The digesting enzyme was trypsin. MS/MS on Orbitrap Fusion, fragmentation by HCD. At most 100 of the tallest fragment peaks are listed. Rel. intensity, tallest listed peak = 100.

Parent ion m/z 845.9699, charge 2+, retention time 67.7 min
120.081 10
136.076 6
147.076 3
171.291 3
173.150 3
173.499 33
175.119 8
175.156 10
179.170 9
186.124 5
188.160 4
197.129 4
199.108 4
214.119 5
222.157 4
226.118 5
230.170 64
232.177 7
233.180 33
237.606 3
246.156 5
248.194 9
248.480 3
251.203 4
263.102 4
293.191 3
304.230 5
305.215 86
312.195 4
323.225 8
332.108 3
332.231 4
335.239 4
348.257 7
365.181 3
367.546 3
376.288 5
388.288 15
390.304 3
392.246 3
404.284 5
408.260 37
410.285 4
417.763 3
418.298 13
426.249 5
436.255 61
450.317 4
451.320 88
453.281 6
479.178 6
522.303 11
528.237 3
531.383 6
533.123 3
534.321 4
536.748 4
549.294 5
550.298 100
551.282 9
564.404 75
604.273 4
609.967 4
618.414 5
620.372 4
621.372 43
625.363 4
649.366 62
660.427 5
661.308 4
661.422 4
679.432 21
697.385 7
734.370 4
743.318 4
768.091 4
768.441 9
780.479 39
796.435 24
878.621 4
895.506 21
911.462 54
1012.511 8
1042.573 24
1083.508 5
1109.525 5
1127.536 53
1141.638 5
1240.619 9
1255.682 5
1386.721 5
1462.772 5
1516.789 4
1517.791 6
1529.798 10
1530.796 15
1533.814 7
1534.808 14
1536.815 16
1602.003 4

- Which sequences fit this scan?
  [TMTpro]-MNVFDTDLK[TMTpro], 0.99

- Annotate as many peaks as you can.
  550.298 (b2) | 451.320 (y1) | 305.215 (cleaved tag) | 564.404 (y2) | 649.366 (b3) | 436.255 (b1) | 911.462 (b5) | 1127.536 (b7) | 621.372 (a3) | 780.479 (y4) | 408.260 (a1) | 1042.573 (y6) | 796.435 (b4) | 895.506 (y5) | 679.432 (y3) | 522.303 (a2) | 120.081 (imm. F) | 768.441 (a4) | 1240.619 (b8) | 1012.511 (b6) | 479.178 (internal FDTD) | 186.124 (internal NV-CO) | 214.119 (internal NV) | 1109.525 (b7-H2O) | 1141.638 (y7) | 1255.682 (y8) | 661.422 (y3-H2O) | 263.102 (internal FD) | 332.108 (internal DTD)